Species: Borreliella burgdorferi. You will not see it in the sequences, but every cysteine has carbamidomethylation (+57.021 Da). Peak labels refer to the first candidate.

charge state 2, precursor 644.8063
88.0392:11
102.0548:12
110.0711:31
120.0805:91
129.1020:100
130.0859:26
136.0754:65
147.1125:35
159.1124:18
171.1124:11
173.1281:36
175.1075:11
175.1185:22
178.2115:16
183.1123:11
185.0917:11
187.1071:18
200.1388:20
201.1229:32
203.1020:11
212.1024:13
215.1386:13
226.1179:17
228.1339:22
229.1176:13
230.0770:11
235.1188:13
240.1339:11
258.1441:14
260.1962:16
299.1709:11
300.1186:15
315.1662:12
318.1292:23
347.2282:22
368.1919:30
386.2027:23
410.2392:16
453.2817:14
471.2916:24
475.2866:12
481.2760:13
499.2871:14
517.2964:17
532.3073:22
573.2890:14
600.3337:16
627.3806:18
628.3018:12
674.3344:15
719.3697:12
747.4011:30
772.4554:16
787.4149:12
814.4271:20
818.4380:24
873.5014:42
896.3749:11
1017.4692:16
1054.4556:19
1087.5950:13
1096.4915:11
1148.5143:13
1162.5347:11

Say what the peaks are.
imm E (102.0548) | y1-H2O (129.1020) | y1-NH3 (130.0859) | imm Y (136.0754) | y1 (147.1125) | b2-H2O (240.1339) | b2 (258.1441) | y3 (347.2282) | b3-H2O (368.1919) | b3 (386.2027) | a4 (471.2916) | b4-H2O (481.2760) | b4 (499.2871)

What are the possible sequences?
* KEQIEY(ph)ALSK (good)
* KEQIEYALS(ph)K (speculative)

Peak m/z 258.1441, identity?
The signal at m/z 258.1441 corresponds to b2, namely the first 2 residues (KE), charge 1+.

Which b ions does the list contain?
b2, b3 and b4.

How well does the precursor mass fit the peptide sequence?
Since the calculated m/z is 644.8129, the error works out to -10.2 ppm.